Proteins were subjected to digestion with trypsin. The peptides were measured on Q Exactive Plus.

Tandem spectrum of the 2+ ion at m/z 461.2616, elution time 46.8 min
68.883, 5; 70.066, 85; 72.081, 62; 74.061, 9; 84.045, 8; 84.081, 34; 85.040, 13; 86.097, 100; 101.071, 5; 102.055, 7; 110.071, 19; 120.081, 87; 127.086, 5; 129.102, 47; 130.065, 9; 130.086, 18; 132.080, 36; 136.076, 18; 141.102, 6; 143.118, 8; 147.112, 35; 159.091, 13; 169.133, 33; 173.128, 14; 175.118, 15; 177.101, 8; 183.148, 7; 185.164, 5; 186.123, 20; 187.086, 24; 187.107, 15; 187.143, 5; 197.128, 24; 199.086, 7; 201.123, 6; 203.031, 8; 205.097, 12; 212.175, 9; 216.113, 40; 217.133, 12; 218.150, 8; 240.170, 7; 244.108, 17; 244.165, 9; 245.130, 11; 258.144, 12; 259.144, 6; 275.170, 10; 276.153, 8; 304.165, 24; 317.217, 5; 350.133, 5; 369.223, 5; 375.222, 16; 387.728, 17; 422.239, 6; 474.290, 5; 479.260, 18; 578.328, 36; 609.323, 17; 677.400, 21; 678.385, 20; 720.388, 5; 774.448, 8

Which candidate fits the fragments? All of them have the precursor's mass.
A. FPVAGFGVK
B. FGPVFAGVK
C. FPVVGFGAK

C; FPVVGFGAK. The b and y ions that match come to 6 for A, 4 for B and 10 for C.

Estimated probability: 0.99
Peaks accounted for:
mz,ion
147.11,y1
218.15,y2
275.17,y3
422.24,y4
479.26,y5
578.33,y6
677.40,y7
774.45,y8
387.73,y8^2
245.13,b2
129.10,y1-18
130.09,y1-17
201.12,y2-17
258.14,y3-17
217.13,a2
304.17,VGF internal
70.07,immonium P
72.08,immonium V
84.08,immonium K-17
120.08,immonium F